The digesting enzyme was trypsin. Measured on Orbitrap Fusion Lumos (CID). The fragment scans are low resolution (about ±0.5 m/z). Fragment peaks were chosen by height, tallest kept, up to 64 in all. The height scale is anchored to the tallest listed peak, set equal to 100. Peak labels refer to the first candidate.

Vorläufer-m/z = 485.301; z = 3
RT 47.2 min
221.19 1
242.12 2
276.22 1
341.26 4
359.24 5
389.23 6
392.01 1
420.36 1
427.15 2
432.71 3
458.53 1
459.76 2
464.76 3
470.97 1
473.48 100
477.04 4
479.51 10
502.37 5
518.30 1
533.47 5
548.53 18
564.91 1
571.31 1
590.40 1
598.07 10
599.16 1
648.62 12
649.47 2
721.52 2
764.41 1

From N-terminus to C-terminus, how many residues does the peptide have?
The peptide has 14 residues.

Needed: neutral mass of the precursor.
It is 1452.881 Da, since (m/z − 1.00728) × 3 gives that value.

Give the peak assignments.
359.24 is b4 | 389.23 is y3 | 477.04 is b10 2+ | 479.51 is p-H2O 3+ | 502.37 is y4 | 533.47 is b11 2+ | 548.53 is y10 2+ | 598.07 is y11 2+ | 648.62 is y12 2+

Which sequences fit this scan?
GTTVGRPLGLLLTR
Probability correct: 99%
Also possible: none found

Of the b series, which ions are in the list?
b4, b10 and b11.

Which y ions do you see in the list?
y3, y4, y10, y11 and y12.